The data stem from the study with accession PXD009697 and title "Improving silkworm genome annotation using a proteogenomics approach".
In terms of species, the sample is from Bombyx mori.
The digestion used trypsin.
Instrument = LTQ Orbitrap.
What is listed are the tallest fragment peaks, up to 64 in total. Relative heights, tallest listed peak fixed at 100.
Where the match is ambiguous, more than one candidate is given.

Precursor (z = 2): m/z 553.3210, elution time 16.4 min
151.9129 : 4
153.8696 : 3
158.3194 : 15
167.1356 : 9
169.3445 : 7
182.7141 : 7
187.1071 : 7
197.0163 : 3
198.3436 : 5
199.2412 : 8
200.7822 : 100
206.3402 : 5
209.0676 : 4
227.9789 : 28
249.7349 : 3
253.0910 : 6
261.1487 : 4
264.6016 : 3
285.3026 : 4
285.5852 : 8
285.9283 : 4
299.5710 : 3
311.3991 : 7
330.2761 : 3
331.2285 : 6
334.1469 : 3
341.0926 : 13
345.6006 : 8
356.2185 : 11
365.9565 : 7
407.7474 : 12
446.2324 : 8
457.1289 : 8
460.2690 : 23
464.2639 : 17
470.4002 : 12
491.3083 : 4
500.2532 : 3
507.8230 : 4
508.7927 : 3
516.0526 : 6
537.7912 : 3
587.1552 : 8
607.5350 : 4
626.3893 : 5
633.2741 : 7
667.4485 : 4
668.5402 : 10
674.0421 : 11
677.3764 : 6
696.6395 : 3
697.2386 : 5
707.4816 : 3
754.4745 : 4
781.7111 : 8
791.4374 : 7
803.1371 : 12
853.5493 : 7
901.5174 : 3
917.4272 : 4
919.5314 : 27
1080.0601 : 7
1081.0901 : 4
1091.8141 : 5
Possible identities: {"HDVKPTLKPA": "99%"}
Formula: C50H84N14O14
Calculated mass: 1104.6291 Da
Error: -1.5 ppm
Bonds covered: 6 of 9
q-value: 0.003
Stretches of unproven order: H1-D2, P5-L7
Annotation: [(187.1071, "y2"), (253.0910, "b2"), (334.1469, "b3-H2O"), (460.2690, "b8++"), (508.7927, "b9++"), (626.3893, "y6"), (754.4745, "y7"), (791.4374, "b7"), (853.5493, "y8"), (901.5174, "b8-H2O"), (919.5314, "b8")]